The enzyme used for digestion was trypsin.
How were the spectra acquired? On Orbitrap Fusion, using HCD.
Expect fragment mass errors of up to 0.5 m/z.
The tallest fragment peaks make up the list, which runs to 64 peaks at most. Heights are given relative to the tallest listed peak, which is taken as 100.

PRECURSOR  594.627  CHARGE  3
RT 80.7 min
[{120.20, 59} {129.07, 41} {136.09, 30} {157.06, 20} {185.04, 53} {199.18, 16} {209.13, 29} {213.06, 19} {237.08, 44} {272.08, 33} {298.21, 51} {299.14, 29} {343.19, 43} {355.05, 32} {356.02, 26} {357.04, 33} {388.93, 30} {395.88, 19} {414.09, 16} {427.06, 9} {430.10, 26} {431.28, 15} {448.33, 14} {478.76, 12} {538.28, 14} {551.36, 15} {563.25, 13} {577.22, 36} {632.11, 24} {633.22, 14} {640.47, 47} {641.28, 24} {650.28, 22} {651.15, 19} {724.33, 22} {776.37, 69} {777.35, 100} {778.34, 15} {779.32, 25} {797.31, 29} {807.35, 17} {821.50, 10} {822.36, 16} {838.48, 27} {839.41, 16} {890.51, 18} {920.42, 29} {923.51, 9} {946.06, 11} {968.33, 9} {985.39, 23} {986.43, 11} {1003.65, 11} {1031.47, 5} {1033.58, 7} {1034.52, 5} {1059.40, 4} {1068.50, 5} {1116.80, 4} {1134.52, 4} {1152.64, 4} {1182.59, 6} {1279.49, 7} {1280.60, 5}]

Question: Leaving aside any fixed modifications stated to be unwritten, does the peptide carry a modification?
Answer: Modifications to report: none.

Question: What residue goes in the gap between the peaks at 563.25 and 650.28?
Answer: It works out to 87.03, which fits serine (S) (residue mass 87.03).

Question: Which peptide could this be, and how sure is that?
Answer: HVPNDSFFNFFSPVK, secure

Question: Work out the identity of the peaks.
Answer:
- imm F, 120.20
- y1-18, 129.07
- a2, 209.13
- b2, 237.08
- y3, 343.19
- y4 or b4-18, 430.10
- b4, 448.33
- b5, 563.25
- y5, 577.22
- b6, 650.28
- y6, 724.33
- b7-18, 779.32
- b7, 797.31
- y7, 838.48
- y7+i, 839.41
- y8, 985.39
- y8+i, 986.43

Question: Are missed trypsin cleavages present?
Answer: No.

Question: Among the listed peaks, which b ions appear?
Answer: b2, b4, b5, b6 and b7.